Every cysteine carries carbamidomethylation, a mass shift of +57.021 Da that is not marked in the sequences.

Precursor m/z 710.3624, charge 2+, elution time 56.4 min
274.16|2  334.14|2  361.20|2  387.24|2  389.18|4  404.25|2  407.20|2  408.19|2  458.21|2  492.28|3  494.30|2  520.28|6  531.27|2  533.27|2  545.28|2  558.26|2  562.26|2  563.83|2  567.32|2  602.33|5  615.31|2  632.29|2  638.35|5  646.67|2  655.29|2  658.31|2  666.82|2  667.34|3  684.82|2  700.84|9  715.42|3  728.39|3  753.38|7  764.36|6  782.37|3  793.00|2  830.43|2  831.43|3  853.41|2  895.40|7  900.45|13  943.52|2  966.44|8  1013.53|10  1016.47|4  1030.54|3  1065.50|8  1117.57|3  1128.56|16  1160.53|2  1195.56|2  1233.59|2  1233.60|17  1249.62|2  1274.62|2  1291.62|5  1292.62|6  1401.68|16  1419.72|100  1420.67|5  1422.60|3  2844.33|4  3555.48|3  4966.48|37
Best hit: KYDLFDAYSGIK
P(correct): 99%
Molecular formula: C67H98N14O20
Share of listed intensity explained: 52%
Backbone bonds with an ion: 9 of 11
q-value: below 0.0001
Observed mass: 1418.710 Da
Fragment assignments:
| m/z | ion |
|---|---|
| 404.25 | y4 |
| 567.32 | y5 |
| 638.35 | y6 |
| 753.38 | y7 |
| 900.45 | y8 |
| 1013.53 | y9 |
| 1128.56 | y10 |
| 1291.62 | y11 |
| 520.28 | b4 |
| 667.34 | b5 |
| 782.37 | b6 |
| 853.41 | b7 |
| 1016.47 | b8 |
| 1160.53 | b10 |
| 389.18 | b3-H2O |
| 764.36 | b6-H2O |
| 492.28 | a4 |
| 1419.72 | precursor |
| 334.14 | int FDA |
| 1292.62 | y11 M+1 |

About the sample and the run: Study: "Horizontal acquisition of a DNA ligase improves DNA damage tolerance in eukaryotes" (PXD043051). Organism: Adineta vaga. Experimental condition: material: whole animal soluble protein extract. Proteolytic enzyme: trypsin. The instrument used was timsTOF Pro.